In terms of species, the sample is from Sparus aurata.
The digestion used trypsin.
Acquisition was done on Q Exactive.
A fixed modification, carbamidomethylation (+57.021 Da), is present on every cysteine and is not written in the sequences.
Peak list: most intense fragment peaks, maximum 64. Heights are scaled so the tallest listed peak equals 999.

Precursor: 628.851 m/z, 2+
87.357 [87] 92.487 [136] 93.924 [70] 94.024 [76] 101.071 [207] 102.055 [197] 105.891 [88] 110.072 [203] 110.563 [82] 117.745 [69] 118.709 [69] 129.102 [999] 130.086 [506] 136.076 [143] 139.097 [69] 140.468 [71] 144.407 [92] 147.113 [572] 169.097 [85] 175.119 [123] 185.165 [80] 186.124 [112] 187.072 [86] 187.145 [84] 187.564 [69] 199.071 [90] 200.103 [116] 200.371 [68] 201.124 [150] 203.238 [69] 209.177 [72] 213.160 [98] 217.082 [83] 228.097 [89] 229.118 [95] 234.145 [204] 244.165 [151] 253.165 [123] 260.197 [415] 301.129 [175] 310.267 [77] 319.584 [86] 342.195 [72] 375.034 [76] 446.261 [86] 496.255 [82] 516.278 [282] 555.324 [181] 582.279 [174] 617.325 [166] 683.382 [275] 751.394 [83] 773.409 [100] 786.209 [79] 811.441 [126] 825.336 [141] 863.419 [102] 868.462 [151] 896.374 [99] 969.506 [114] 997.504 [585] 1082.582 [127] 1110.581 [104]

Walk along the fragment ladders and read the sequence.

The precursor sits at m/z 628.851 with charge 2+, so the neutral mass is 1255.687 Da.

The y ladder begins at 19.018 (water plus a proton) and is read from the C-terminus:
y1 147.113: +128.095 = K
y2 260.197: +113.084 = L/I
y(n) 446.261: +186.064 = perhaps W, or A + D, or E + G (order unknown)
y(n) 773.409: +327.148 = unidentified residues
Mass difference, last y ion to MH+: 483.29 = unidentified residues

Starting from a proton (1.007), the b series reads from the N-terminus:
b(n) 555.324: +554.317 = unidentified residues
b(n) 683.382: +128.058 = Q
b(n) 811.441: +128.059 = Q
b(n) 868.462: +57.021 = G
b(n) 997.504: +129.042 = E
b(n) 1110.581: +113.077 = L/I
MH+ - H2O - last b ion: 128.10 = K

From b 555.324, y 773.409 and the neutral mass: 71.03 = A

From these steps alone: (483.29 Da)AQQGELK. Leu and Ile weigh the same, so both are written L.

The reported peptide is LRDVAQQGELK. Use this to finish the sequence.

LRDV weighs 483.281, for the gap of 483.29.
Peptide mass: 1255.688 Da (calculated).

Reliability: 99%
Ions assigned: 147.11 [y1], 260.20 [y2], 446.26 [y4], 773.41 [y7], 555.32 [b5], 683.38 [b6], 342.20 [b6 2+], 811.44 [b7], 868.46 [b8], 997.50 [b9], 1110.58 [b10], 129.10 [y1-H2O], 130.09 [y1-NH3], 969.51 [y9-H2O], 253.17 [b2-NH3], 101.07 [immonium Q], 102.06 [immonium E]